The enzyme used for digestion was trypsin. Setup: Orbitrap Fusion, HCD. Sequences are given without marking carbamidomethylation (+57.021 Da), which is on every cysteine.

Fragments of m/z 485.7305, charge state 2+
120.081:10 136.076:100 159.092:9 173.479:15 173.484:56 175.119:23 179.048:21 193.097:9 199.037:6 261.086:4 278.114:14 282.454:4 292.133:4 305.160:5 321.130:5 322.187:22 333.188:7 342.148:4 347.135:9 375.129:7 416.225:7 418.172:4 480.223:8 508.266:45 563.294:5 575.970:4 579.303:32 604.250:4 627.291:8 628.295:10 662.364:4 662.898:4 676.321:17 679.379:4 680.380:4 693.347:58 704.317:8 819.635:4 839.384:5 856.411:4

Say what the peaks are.
120.081 immonium F
136.076 immonium Y
159.092 immonium W
175.119 y1
278.114 b3
305.160 y2-NH3
322.187 y2
375.129 b4-NH3
508.266 y3
579.303 y4
676.321 y5-NH3
693.347 y5
839.384 y6-NH3
856.411 y6

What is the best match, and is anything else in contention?
1. GGYNAWFR, 0.99

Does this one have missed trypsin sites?
Missed cleavages: none.

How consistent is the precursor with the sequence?
The deviation from the calculated m/z of 485.7301 is +0.8 ppm.

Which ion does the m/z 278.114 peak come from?
The peak at m/z 278.114 is the ion b3, which here means the first 3 residues (GGY), charge 1+.